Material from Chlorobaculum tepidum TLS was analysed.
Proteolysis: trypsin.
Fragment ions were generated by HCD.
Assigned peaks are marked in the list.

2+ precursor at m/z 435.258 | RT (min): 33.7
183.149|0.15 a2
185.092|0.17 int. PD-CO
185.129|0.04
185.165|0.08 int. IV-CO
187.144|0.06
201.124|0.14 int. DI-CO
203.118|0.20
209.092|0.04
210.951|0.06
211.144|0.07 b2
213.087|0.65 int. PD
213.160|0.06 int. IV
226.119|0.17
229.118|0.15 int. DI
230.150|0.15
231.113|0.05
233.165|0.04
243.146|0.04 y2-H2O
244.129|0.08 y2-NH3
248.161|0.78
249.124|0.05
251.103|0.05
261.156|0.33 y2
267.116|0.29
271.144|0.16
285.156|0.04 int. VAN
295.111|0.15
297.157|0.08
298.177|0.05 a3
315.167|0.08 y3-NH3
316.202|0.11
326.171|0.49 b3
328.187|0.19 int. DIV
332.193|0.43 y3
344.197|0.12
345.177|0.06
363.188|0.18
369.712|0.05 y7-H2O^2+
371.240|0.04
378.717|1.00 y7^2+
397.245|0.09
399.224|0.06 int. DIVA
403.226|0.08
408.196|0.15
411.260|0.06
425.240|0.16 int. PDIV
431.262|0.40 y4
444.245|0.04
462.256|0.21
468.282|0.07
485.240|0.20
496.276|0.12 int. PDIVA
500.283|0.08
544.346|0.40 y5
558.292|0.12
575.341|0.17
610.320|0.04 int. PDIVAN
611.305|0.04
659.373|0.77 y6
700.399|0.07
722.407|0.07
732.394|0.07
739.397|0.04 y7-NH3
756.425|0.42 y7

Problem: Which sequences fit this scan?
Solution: LPDIVANK
Confidence in the match: 99%
Probably mixed in: M[Oxidation]FLVDTK [z=2] - y2 248.161, b2 295.111, y3 363.188, b3 408.196, y4 462.256, y5 575.341, y6 722.407